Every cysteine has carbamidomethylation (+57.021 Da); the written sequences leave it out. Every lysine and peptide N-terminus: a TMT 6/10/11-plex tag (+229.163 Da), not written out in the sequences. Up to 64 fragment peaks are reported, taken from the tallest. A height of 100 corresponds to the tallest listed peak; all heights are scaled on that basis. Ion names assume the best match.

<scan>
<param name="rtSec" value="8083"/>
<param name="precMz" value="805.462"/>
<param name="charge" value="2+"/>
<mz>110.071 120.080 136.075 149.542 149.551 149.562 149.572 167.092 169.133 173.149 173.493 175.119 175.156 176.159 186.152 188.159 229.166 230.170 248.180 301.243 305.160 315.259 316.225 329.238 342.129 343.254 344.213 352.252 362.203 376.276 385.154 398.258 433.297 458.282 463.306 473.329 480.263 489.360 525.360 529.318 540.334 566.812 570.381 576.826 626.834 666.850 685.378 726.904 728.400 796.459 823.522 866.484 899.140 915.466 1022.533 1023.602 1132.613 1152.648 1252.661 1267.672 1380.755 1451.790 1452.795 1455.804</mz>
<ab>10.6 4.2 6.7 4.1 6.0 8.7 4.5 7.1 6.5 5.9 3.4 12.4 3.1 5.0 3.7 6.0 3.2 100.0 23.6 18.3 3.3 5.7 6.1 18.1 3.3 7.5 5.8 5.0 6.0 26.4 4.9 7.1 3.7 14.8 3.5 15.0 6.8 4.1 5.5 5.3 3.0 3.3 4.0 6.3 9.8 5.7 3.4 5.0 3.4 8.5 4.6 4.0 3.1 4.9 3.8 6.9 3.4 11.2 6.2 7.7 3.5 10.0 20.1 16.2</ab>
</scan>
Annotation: none
Ranking: not identified
Neutral mass: 1608.909 Da

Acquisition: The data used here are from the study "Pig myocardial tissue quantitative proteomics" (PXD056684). Derived from Sus scrofa domesticus. Conditions of this sample: strain: Large White; material: myocardial tissue. The digestion used trypsin. Mass spectrometer Orbitrap Fusion, fragmentation HCD.